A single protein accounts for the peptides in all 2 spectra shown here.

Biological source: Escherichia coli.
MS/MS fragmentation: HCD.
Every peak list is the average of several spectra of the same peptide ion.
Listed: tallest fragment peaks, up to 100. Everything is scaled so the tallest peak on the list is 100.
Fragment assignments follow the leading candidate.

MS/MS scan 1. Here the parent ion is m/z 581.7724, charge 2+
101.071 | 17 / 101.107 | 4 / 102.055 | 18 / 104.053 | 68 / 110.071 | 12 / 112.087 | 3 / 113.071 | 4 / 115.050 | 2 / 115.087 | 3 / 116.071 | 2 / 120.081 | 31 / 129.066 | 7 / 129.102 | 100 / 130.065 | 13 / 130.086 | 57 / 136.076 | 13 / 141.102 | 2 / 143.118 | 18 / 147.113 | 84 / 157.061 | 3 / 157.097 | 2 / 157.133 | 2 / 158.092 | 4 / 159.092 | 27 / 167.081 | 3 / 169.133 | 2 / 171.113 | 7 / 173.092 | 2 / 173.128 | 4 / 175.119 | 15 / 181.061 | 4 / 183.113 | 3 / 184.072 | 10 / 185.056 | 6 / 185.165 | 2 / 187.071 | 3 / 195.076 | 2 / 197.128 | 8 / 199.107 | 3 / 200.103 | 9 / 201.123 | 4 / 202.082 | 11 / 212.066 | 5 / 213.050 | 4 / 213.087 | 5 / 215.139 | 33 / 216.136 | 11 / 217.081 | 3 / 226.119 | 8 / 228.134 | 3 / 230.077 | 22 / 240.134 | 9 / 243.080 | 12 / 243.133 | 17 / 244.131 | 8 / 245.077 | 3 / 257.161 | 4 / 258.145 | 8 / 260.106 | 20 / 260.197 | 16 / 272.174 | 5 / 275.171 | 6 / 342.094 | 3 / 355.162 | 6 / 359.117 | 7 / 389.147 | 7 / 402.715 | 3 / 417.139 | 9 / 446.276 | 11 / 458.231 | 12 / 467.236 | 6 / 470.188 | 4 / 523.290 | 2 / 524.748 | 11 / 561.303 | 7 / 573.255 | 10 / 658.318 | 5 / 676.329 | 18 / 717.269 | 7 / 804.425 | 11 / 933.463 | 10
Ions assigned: {"147.113": "y(1) +K", "260.197": "y(2) +L", "446.276": "y(3) +W", "561.303": "y(4) +D", "676.329": "y(5) +D", "804.425": "y(6) +K", "402.715": "y(6)(2+)", "933.463": "y(7) +E", "467.236": "y(7)(2+)", "524.748": "y(8)(2+) +D", "230.077": "b(2) +ND", "359.117": "b(3) +E", "717.269": "b(6) +KDD", "129.102": "y(1)-H2O", "130.086": "y(1)-NH3", "658.318": "y(5)-H2O", "458.231": "y(7)-H2O(2+)", "212.066": "b(2)-H2O", "213.050": "b(2)-NH3", "342.094": "b(3)-NH3", "470.188": "b(4)-NH3", "202.082": "a(2)", "573.255": "p-NH3(2+)", "417.139": "int. DDW", "101.107": "immonium K", "102.055": "immonium E", "159.092": "immonium W"}
Proposed peptide: NDEKDDWLK
Estimated confidence: 99%

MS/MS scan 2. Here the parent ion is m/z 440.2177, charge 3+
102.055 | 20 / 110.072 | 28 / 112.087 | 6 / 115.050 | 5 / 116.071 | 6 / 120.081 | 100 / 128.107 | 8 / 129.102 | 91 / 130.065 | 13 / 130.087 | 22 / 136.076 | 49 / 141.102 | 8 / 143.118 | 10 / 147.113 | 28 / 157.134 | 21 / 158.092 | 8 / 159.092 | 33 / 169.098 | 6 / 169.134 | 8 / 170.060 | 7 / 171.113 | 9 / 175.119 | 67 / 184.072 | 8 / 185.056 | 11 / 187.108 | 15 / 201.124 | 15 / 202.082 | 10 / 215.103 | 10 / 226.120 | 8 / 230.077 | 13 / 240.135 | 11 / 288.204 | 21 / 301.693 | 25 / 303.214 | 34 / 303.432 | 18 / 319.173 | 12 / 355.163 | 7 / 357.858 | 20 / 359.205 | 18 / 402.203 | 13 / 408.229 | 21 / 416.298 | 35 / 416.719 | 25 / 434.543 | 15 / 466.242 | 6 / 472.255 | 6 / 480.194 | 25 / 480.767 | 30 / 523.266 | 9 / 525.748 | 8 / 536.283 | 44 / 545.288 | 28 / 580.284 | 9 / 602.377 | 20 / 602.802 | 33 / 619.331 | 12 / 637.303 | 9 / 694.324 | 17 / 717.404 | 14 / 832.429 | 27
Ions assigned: {"175.119": "y(1) +R", "303.214": "y(2) +K", "416.298": "y(3) +L", "602.377": "y(4) +W", "301.693": "y(4)(2+)", "717.404": "y(5) +D", "359.205": "y(5)(2+)", "832.429": "y(6) +D", "416.719": "y(6)(2+)", "480.767": "y(7)(2+) +K", "545.288": "y(8)(2+) +E", "602.802": "y(9)(2+) +D", "402.203": "y(9)(3+)", "230.077": "b(2) +ND", "158.092": "y(1)-NH3", "472.255": "y(7)-NH3(2+)", "536.283": "y(8)-H2O(2+)", "202.082": "a(2)", "434.543": "p-NH3(3+)", "102.055": "immonium E", "112.087": "immonium R-NH3", "159.092": "immonium W"}
Proposed peptide: NDEKDDWLKR
Estimated confidence: 99%

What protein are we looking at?
Cellulose synthase operon protein C (bcsC, P37650).

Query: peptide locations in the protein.
NDEKDDWLK (760-768), NDEKDDWLKR (760-769).

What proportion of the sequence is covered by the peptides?
1% of the sequence (10 out of 1157 residues).